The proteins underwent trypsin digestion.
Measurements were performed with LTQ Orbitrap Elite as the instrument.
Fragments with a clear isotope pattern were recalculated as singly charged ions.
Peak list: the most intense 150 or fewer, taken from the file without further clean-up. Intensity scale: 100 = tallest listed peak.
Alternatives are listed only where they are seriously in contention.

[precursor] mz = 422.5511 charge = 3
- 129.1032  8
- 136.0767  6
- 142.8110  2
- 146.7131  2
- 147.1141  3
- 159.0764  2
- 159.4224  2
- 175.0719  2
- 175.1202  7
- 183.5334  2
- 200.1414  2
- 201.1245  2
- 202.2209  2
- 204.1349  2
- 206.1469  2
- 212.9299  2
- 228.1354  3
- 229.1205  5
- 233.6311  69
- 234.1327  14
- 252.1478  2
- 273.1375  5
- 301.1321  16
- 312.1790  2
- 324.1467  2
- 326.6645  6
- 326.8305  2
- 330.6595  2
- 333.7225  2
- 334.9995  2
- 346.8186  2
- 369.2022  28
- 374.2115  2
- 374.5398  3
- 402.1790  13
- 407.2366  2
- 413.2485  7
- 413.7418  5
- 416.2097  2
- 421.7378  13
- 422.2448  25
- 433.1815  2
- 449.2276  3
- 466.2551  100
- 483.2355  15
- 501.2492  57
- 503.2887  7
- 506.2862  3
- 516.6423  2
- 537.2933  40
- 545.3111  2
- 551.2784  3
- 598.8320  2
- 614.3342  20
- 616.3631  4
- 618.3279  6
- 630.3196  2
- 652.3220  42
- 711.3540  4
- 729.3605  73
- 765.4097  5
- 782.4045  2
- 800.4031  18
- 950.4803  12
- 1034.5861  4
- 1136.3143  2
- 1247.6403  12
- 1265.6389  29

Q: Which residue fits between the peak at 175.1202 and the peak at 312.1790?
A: The gap amounts to 137.0588; the matching residue is histidine (H) at residue mass 137.0589.

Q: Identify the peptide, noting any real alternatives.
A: HYTVIDAPGHR
Match confidence: confident

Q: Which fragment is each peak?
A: 136.0767 -> imm Y, 175.1202 -> y1, 201.1245 -> int. TV, 229.1205 -> int. ID, 233.6311 -> y4²⁺, 234.1327 -> y4²⁺ isotope, 273.1375 -> a2, 301.1321 -> b2, 312.1790 -> y2, 326.6645 -> y6²⁺, 369.2022 -> y3, 402.1790 -> b3, 449.2276 -> b8²⁺, 466.2551 -> y4, 483.2355 -> b4-H2O, 501.2492 -> b4, 537.2933 -> y5, 614.3342 -> b5, 652.3220 -> y6, 711.3540 -> b6-H2O, 729.3605 -> b6, 765.4097 -> y7, 800.4031 -> b7

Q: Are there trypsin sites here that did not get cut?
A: No site was missed.

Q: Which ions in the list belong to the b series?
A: b2, b3, b4, b5, b6, b7 and b8.

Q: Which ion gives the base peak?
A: Assignment for m/z 466.2551: y4, i.e. the last 4 residues (PGHR), charge 1+.